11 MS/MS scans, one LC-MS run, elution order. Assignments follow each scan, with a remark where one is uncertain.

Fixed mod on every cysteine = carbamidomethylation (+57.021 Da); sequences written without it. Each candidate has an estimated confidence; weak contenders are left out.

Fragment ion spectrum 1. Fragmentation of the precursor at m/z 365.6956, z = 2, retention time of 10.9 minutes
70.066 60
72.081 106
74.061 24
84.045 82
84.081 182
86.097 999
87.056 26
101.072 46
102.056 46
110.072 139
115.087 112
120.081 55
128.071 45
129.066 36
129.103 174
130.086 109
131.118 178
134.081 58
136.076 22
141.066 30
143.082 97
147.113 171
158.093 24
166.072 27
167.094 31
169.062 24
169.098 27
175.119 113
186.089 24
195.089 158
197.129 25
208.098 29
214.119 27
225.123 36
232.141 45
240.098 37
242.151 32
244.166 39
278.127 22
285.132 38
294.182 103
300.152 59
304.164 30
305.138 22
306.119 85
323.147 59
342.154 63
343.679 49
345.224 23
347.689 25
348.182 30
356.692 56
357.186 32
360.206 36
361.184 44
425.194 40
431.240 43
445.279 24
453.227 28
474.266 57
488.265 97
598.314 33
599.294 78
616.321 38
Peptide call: none found

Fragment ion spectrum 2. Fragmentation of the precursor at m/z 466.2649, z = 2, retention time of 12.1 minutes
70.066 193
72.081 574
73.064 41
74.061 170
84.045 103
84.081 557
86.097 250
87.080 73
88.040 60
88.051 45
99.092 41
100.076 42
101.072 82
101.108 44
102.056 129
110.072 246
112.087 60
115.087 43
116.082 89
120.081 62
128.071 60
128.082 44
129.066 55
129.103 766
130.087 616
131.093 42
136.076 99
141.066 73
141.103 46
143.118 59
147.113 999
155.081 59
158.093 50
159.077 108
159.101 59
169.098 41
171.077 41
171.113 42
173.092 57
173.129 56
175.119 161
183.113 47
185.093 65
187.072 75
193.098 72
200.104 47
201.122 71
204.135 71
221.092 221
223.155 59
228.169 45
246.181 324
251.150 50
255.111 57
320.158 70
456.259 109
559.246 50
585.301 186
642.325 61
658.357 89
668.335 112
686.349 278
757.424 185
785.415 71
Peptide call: RAVEETVK
Match confidence: 70%
Not ruled out: -
Peak labels: {"72.081": "imm V", "74.061": "imm T", "84.045": "imm E-H2O", "84.081": "imm K-NH3", "101.108": "imm K", "102.056": "imm E", "112.087": "imm R-NH3", "129.103": "y1-H2O", "130.087": "y1-NH3", "147.113": "y1", "228.169": "y2-H2O", "246.181": "y2", "456.259": "b4", "585.301": "b5", "658.357": "a6", "668.335": "b6-H2O", "686.349": "b6", "757.424": "a7", "785.415": "b7"}

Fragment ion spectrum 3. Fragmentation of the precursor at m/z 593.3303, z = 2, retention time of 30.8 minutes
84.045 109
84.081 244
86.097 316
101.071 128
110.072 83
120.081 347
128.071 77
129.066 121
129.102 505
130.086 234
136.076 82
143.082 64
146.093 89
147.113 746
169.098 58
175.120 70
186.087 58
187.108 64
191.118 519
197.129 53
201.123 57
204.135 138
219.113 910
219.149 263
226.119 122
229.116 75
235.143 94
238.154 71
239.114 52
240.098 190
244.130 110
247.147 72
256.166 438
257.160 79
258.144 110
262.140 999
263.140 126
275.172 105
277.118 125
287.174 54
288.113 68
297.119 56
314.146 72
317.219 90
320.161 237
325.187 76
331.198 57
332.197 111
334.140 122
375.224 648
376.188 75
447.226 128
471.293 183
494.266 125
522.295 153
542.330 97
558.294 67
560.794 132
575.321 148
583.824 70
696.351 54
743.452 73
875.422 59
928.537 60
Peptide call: no peptide assigned

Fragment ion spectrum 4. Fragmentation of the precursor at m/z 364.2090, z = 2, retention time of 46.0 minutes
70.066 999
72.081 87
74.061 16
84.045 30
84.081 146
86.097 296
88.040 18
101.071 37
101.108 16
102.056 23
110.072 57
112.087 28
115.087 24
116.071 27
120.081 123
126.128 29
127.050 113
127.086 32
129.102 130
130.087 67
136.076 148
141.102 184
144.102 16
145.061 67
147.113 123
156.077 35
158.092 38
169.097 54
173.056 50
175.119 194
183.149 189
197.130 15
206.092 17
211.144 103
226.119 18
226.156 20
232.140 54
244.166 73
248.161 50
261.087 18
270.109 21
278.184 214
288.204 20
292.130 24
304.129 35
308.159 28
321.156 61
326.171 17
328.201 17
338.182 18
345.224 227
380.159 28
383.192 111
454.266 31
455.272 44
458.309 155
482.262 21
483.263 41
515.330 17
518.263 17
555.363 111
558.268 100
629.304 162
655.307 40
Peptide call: GDPLLGR
Match confidence: 70%
Not ruled out: -
Peak labels: {"70.066": "imm P", "86.097": "imm L/I", "88.040": "imm D", "112.087": "imm R-NH3", "145.061": "a2", "158.092": "y1-NH3", "173.056": "b2", "175.119": "y1", "183.149": "int. PL-CO", "211.144": "int. PL", "232.140": "y2", "270.109": "b3", "278.184": "y5²⁺", "326.171": "int. DPL", "328.201": "y3-NH3", "345.224": "y3", "383.192": "b4", "458.309": "y4", "555.363": "y5"}

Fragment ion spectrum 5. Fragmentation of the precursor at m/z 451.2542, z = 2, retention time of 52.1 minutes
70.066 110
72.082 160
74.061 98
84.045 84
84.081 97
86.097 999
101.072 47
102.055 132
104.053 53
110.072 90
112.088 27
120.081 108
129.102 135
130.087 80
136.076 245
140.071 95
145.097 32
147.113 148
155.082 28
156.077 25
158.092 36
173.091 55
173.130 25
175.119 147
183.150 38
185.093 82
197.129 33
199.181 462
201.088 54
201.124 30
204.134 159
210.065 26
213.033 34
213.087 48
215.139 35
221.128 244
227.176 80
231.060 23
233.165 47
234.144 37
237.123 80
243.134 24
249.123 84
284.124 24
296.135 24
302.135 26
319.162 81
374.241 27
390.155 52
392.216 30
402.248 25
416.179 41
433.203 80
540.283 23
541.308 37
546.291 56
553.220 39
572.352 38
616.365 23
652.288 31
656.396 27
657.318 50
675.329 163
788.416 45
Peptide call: ILELEER
Match confidence: 40%
Not ruled out: LLELEER (40%)
Peak labels (best match): {"84.045": "imm E-H2O", "86.097": "imm L/I", "102.055": "imm E", "112.088": "imm R-NH3", "158.092": "y1-NH3", "175.119": "y1", "199.181": "a2", "227.176": "b2", "416.179": "y3-NH3", "433.203": "y3", "546.291": "y4", "657.318": "y5-H2O", "675.329": "y5", "788.416": "y6"}

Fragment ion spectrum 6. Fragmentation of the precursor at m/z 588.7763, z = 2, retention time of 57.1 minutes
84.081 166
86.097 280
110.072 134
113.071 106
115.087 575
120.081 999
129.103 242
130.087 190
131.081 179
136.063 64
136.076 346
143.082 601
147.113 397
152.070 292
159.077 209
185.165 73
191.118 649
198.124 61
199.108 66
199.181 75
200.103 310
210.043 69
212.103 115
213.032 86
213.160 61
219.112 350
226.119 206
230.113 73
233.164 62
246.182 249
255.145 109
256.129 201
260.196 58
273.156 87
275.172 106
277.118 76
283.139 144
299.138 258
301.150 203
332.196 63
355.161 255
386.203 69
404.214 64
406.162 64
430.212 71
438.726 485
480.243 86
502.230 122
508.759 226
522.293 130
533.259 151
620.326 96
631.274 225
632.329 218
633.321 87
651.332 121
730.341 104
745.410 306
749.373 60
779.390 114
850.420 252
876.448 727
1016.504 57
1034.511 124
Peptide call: KEQEEEEQK
Match confidence: 65%
Not ruled out: -
Peak labels: {"84.081": "imm K-NH3", "129.103": "y1-H2O", "130.087": "y1-NH3", "147.113": "y1", "275.172": "y2", "386.203": "b3", "404.214": "y3", "533.259": "y4"}

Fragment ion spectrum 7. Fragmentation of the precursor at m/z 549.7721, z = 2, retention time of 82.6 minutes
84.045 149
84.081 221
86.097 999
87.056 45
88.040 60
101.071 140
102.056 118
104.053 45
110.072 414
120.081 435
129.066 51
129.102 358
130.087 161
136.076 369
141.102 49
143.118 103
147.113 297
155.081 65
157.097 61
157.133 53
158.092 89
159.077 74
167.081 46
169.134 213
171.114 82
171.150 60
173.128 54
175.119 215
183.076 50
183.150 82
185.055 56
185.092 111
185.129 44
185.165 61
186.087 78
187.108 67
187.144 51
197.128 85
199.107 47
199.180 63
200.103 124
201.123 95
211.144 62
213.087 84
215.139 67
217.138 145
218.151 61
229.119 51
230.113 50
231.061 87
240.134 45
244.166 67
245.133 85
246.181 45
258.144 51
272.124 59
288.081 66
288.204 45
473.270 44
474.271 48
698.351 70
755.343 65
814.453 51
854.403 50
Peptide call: LMVYDMGAAK
Match confidence: 55%
Not ruled out: -
Peak labels: {"84.081": "imm K-NH3", "86.097": "imm L/I", "88.040": "imm D", "104.053": "imm M", "129.102": "y1-H2O", "130.087": "y1-NH3", "136.076": "imm Y", "147.113": "y1", "200.103": "int. GAA", "201.123": "y2-NH3", "217.138": "a2", "218.151": "y2", "245.133": "b2", "755.343": "y7", "854.403": "y8"}

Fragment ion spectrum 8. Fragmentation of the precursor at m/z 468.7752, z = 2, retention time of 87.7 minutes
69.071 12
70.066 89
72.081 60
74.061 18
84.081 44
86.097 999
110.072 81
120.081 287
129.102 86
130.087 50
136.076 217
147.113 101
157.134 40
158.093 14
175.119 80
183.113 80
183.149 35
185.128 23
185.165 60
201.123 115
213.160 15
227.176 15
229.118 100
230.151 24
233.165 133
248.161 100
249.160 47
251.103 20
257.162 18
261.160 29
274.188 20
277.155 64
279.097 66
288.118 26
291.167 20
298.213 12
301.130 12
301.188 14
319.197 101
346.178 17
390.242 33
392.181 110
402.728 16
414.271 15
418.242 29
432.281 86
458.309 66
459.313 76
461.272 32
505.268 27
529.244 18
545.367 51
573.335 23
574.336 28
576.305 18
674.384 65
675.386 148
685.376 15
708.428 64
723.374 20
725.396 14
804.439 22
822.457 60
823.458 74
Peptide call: LDYLLATK
Match confidence: 98%
Not ruled out: -
Peak labels: {"74.061": "imm T", "84.081": "imm K-NH3", "86.097": "imm L/I", "129.102": "y1-H2O", "130.087": "y1-NH3", "136.076": "imm Y", "147.113": "y1", "157.134": "int. LA-CO", "185.128": "int. LA", "201.123": "a2", "227.176": "int. LL", "229.118": "b2", "230.151": "y2-H2O", "248.161": "y2", "249.160": "int. YL-CO", "251.103": "int. DY-CO", "277.155": "int. YL", "279.097": "int. DY", "298.213": "int. LLA", "301.188": "y3-H2O", "319.197": "y3", "390.242": "int. YLL", "392.181": "b3", "414.271": "y4-H2O", "432.281": "y4", "505.268": "b4", "545.367": "y5", "708.428": "y6", "823.458": "y7"}

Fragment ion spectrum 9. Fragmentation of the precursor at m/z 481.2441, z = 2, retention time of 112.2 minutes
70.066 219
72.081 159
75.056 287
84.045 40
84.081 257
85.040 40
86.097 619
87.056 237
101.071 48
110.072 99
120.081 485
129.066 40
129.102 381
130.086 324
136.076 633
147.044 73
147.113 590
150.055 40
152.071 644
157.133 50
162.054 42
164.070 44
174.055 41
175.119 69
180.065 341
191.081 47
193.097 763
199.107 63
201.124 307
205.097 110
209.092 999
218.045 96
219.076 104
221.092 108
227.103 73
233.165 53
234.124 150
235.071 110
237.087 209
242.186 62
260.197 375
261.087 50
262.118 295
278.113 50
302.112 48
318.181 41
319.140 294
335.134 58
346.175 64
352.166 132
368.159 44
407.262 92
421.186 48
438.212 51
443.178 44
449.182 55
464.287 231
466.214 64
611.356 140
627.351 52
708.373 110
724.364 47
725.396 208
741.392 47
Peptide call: unknown

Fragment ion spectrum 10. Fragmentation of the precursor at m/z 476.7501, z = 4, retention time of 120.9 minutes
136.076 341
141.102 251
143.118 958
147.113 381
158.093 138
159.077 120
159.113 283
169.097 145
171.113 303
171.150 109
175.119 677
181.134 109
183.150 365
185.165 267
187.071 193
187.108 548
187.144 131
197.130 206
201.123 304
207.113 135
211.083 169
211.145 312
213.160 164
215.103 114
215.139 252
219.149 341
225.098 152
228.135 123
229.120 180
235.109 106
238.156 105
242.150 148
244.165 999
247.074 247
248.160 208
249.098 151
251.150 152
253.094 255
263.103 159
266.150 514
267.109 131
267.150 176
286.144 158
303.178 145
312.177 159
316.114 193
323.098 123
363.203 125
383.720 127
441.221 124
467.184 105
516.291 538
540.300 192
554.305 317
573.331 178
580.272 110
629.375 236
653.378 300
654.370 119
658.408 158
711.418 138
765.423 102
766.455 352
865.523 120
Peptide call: unknown

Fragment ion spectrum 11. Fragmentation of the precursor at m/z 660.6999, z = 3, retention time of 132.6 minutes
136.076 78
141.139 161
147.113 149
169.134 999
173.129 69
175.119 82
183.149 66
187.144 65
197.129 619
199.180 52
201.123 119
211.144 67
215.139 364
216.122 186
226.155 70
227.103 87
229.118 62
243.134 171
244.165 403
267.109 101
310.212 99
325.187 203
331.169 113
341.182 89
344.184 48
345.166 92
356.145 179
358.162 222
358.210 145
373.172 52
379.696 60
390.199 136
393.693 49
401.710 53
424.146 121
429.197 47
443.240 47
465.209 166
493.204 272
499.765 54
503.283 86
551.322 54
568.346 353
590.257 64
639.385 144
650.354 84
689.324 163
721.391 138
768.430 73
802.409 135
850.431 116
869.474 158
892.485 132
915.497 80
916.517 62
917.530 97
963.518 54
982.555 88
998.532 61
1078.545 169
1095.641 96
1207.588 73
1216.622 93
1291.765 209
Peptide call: not identified
A peptide near this m/z would explain some peaks: IEDLEAFLNEK [z=2] - y1 147.113, b2 243.134, b3 358.162, y3 390.199, y4 503.283, y5 650.354, y6 721.391, y7 850.431, y8 963.518, y9 1078.545, y10 1207.588

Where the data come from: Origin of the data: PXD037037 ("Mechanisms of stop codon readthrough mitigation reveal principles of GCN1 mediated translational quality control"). The study covers Caenorhabditis elegans and Homo sapiens. Protein cleavage by trypsin. Instrument = Q Exactive HF; fragmentation = HCD.